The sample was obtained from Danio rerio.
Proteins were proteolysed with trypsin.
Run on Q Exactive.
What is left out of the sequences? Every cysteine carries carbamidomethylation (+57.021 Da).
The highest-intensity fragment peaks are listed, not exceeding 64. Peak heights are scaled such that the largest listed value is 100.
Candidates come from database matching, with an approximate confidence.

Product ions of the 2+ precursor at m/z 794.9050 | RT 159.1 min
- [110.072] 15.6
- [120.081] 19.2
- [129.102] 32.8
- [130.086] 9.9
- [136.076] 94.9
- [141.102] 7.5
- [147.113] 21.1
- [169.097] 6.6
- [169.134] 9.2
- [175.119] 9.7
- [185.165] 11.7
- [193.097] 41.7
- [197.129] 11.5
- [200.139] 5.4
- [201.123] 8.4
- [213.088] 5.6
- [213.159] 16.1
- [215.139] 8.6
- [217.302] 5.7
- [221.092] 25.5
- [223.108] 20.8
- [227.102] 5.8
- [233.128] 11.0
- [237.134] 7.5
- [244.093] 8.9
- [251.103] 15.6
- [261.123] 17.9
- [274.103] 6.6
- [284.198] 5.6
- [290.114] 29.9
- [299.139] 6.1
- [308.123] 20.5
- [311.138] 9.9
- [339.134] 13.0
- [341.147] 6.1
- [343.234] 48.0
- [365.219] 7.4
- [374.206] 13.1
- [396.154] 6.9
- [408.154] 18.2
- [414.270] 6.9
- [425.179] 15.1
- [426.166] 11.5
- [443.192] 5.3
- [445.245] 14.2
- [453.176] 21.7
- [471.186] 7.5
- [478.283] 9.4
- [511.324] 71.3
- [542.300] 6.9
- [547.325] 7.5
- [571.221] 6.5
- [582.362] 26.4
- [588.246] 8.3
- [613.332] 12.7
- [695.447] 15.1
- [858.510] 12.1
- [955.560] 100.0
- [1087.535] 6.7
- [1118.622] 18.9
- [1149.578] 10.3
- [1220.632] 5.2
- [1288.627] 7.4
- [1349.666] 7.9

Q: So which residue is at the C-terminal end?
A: That is lysine (K).

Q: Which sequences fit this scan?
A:
1. GYSYYPYLAPAPVK | firm, 99%

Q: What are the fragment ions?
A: {"129.102": "y1-H2O", "130.086": "y1-NH3", "136.076": "immonium Y", "141.102": "internal-AP-CO", "147.113": "y1", "169.097": "internal-AP", "169.134": "internal-PV-CO", "193.097": "a2", "197.129": "internal-PV", "221.092": "b2", "223.108": "internal-YS-CO", "233.128": "internal-YP-CO", "251.103": "internal-YS", "261.123": "internal-YP", "290.114": "b3-H2O", "308.123": "b3", "343.234": "y3", "365.219": "internal-PAPV", "374.206": "internal-PYL", "414.270": "y4", "443.192": "a4", "445.245": "internal-PYLA", "453.176": "b4-H2O", "471.186": "b4", "478.283": "y9++", "511.324": "y5", "542.300": "internal-PYLAP", "582.362": "y6", "613.332": "internal-PYLAPA", "695.447": "y7", "858.510": "y8", "955.560": "y9", "1118.622": "y10"}